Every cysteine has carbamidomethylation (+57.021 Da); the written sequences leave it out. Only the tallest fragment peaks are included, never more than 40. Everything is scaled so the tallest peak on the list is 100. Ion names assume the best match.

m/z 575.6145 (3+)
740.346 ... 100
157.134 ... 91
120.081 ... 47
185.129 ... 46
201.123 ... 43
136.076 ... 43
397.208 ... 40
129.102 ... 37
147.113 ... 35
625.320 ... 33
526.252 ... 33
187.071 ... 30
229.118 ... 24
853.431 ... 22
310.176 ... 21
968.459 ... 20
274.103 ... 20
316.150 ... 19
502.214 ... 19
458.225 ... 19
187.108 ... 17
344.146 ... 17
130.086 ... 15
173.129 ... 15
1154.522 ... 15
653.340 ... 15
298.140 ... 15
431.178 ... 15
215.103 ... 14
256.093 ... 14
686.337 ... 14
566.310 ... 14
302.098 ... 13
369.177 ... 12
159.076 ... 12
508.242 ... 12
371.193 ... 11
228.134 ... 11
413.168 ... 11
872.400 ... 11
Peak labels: 147.113 (y1); 310.176 (y2); 397.208 (y3); 526.252 (y4); 625.320 (y5); 740.346 (y6); 853.431 (y7); 968.459 (y8); 1154.522 (y10); 185.129 (b2); 371.193 (b4); 458.225 (b5); 686.337 (b7); 872.400 (b9); 129.102 (y1-H2O); 130.086 (y1-NH3); 508.242 (y4-H2O); 157.134 (a2); 159.076 (internal AD-CO); 173.129 (internal SL-CO); 187.071 (internal AD); 187.108 (internal DV-CO); 201.123 (internal SL); 215.103 (internal DV); 229.118 (internal LD); 256.093 (internal ADS-H2O); 274.103 (internal ADS); 298.140 (internal DSL-H2O); 302.098 (internal DAD); 316.150 (internal DSL); 344.146 (internal DID); 431.178 (internal DSLD); 136.076 (imm Y)
Peptide: AIADSLDADIDVESYK (99%)
PTMs: none; Elemental formula: C74H117N17O30; Share of listed intensity explained: 87%; Bonds covered: 13 of 15; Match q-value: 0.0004; Protein match: Aminotransferase (Cthe_0580, A3DCY7); Position in protein: 292-307; Protein's organism: Acetivibrio thermocellus; Observed mass: 1723.822 Da

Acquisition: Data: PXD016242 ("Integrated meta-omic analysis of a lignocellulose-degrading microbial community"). Sample details: organism: SEM1b microbial consortium (Ruminiclostridium thermocellum, Coprothermobacter proteolyticus, Methanothermobacter thermautotrophicus and others); material: cells from culture; medium: spruce cellulose medium; time: 38 h. Digestion was done with trypsin. Instrument and fragmentation method: Q Exactive, HCD.